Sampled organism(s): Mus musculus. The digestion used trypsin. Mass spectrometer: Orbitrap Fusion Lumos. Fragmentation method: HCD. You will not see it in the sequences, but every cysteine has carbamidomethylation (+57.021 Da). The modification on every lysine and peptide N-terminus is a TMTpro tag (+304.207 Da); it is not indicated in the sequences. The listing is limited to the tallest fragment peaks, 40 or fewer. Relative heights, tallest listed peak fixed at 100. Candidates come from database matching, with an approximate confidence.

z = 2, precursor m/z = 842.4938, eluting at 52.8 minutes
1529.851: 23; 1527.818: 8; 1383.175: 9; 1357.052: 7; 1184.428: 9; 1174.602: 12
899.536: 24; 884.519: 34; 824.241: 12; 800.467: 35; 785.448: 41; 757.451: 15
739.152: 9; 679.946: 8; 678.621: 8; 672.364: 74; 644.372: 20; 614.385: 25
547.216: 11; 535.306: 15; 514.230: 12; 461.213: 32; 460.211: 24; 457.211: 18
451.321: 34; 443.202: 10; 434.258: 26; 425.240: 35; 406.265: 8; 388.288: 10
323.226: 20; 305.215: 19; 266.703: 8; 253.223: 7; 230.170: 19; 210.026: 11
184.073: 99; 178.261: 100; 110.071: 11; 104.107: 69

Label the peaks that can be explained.
451.321  y1 +K
614.385  y2 +Y
800.467  y3 +W
899.536  y4 +V
434.258  b1 +E
535.306  b2 +T
672.364  b3 +H
785.448  b4 +I
884.519  b5 +V
406.265  a1
644.372  a3
757.451  a4
110.071  imm. H
305.215  cleaved tag

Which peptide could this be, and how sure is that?
ETHIVWYK
Est. probability: 99%